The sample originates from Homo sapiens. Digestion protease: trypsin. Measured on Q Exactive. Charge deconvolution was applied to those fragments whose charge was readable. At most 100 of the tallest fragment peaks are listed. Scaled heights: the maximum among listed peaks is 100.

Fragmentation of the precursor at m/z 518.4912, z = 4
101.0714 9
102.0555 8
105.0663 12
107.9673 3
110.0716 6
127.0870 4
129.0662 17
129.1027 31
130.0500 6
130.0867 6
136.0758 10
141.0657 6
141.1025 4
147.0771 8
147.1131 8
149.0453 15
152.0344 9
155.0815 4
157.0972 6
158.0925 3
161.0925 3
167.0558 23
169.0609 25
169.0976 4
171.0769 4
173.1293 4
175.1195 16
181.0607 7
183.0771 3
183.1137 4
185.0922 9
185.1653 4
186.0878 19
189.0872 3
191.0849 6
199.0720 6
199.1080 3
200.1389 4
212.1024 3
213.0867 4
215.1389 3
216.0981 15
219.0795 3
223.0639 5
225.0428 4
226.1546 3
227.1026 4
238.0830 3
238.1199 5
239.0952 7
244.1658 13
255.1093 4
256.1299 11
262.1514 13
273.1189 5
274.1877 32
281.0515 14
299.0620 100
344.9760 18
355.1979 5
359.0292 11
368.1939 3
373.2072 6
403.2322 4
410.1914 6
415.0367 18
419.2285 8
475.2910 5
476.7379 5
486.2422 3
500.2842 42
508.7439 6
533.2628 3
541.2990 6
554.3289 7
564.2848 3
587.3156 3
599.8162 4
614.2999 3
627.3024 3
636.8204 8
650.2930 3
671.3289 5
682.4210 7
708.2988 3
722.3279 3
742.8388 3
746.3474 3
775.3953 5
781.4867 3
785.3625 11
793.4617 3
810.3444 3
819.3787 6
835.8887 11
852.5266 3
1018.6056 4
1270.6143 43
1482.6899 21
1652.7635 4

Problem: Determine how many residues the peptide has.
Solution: Its length is 19 residues.

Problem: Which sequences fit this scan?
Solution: GQSQTSPDHRSDTSSPEVR
Estimated confidence: 0.99
Runners-up: nothing close

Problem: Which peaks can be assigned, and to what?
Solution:
175.1195 y1
274.1877 y2
403.2322 y3
500.2842 y4
587.3156 y5
775.3953 y7
1270.6143 y11
1482.6899 y13
785.3625 y14++
835.8887 y15++
186.0878 b2
273.1189 b3
627.3024 y11-NH3++
1652.7635 y15-H2O
169.0609 b2-NH3
255.1093 b3-H2O
158.0925 a2
101.0714 immonium Q
102.0555 immonium E
110.0716 immonium H

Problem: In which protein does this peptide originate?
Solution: Serine/arginine repetitive matrix protein 2 (SRRM2, Q9UQ35), residues 1059 to 1077.

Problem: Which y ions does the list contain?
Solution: y1, y2, y3, y4, y5, y7, y11, y13, y14 and y15.

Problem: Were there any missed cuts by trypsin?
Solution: The chain stayed uncut after R10, which makes 1.

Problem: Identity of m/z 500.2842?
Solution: Peak at m/z 500.2842, assigned y4: the last 4 residues (PEVR), charge 1+.